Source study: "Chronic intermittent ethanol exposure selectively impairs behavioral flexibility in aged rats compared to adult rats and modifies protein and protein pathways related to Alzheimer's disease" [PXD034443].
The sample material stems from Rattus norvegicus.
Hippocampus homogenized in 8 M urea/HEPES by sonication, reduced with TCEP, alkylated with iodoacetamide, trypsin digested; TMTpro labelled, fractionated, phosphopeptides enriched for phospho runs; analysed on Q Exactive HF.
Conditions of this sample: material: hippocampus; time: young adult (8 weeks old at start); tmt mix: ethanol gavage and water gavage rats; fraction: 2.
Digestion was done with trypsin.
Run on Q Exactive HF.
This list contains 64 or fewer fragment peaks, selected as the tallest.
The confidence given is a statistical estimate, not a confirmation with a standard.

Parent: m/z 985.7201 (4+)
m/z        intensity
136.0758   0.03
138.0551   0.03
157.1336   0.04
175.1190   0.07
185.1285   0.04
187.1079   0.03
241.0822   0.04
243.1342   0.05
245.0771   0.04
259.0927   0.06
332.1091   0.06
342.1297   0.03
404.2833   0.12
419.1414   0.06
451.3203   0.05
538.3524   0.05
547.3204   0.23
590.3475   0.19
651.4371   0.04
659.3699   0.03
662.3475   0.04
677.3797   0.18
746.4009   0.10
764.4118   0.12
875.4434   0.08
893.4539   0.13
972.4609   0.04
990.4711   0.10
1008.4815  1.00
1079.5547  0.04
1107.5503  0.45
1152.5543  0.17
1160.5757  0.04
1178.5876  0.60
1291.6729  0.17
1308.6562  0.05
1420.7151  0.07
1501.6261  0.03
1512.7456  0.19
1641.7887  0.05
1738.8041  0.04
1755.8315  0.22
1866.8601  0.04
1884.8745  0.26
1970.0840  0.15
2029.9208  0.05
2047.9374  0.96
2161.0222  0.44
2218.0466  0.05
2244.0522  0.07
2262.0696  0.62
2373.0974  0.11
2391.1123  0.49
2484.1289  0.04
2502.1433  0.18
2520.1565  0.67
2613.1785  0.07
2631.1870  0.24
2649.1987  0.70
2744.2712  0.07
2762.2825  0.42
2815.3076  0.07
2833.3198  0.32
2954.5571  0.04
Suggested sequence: [+304.2071]-VGESSEDVALEEETIYENEGFRPYTEDTLSAR, 99%
Calculated mass: 3938.8506 Da
Precursor error: +0.2 ppm
Matched intensity: 94%
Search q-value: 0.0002
Organism: Rattus norvegicus
Observed mass: 3938.851 Da
Order not fixed by the main ion series: G2-E3, G20-F21, P23-E26, T28-A31
Labelled peaks:
175.1190	y1
547.3204	y5
662.3475	y6
1152.5543	y10
1308.6562	y11
1512.7456	y13
1641.7887	y14
1755.8315	y15
1884.8745	y16
2047.9374	y17
2161.0222	y18
2262.0696	y19
2391.1123	y20
2520.1565	y21
2649.1987	y22
2762.2825	y23
2833.3198	y24
404.2833	b1
590.3475	b3
677.3797	b4
764.4118	b5
893.4539	b6
1008.4815	b7
1107.5503	b8
1178.5876	b9
1291.6729	b10
1420.7151	b11
1738.8041	y15-NH3
1866.8601	y16-H2O
2029.9208	y17-H2O
2244.0522	y19-H2O
2373.0974	y20-H2O
2502.1433	y21-H2O
2631.1870	y22-H2O
2744.2712	y23-H2O
2815.3076	y24-H2O
659.3699	b4-H2O
746.4009	b5-H2O
875.4434	b6-H2O
990.4711	b7-H2O
1160.5757	b9-H2O
1079.5547	a8
157.1336	internal AL-CO
185.1285	internal AL
241.0822	internal EE-H2O
243.1342	internal LE
245.0771	internal ED
259.0927	internal EE
332.1091	internal SED
419.1414	internal SSED
136.0758	Imm-Y